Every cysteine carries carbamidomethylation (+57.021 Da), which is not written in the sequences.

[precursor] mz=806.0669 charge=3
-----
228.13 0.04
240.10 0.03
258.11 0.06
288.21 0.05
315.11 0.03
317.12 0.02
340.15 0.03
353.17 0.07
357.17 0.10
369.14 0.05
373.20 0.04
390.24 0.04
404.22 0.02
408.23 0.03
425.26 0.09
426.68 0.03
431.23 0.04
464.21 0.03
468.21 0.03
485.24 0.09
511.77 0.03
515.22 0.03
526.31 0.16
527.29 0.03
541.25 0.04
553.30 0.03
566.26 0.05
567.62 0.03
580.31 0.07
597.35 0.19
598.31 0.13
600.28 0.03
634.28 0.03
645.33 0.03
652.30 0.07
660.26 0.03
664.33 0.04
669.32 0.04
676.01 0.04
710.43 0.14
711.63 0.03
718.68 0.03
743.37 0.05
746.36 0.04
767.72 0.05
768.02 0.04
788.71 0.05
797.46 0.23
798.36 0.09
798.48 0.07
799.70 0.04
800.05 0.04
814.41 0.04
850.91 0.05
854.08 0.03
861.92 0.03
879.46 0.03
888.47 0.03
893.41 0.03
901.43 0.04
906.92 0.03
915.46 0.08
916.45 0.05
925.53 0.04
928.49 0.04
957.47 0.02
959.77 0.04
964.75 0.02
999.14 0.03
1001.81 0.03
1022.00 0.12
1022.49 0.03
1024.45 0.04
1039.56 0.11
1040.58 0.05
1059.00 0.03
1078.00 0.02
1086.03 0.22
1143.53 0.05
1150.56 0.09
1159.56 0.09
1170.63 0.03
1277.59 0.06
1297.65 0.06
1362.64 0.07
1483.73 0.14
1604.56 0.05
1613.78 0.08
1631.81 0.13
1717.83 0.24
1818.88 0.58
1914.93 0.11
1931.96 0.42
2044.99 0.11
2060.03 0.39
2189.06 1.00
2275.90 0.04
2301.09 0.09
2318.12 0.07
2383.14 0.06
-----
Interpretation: VQEQLTSFWEENQSLATHIR (99%)
Precursor error: -1.2 ppm; Measured neutral mass: 2415.179 Da; Order taken from the database: V1-Q2, S7-F8, I19-R20
Peak annotations: 288.21 y2 +IR, 425.26 y3 +H, 526.31 y4 +T, 597.35 y5 +A, 710.43 y6 +L, 797.46 y7 +S, 925.53 y8 +Q, 1039.56 y9 +N, 1297.65 y11 +EE, 1483.73 y12 +W, 1717.83 y14 +SF, 1818.88 y15 +T, 1931.96 y16 +L, 2060.03 y17 +Q, 2189.06 y18 +E, 228.13 b2 +VQ, 357.17 b3 +E, 485.24 b4 +Q, 598.31 b5 +L, 408.23 y3-NH3, 511.77 y9-NH3++, 1613.78 y13-NH3, 850.91 y14-NH3++, 901.43 y15-NH3++, 1914.93 y16-NH3, 957.47 y16-H2O++, 1022.00 y17-NH3++, 1086.03 y18-H2O++, 1150.56 y19-NH3++, 340.15 b3-NH3, 468.21 b4-NH3, 580.31 b5-H2O, 915.46 b8-H2O, 916.45 b8-NH3, 800.05 prec-H2O+++, 258.11 int. QE

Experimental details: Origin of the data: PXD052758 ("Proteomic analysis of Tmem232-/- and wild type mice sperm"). The sample material stems from Mus musculus. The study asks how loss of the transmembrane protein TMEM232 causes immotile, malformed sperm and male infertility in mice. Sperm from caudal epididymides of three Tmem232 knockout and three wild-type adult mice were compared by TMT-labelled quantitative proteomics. The protease here was trypsin. Tandem mass spectra were obtained on timsTOF Pro. The software merged each recognised isotope cluster into one peak at charge 1.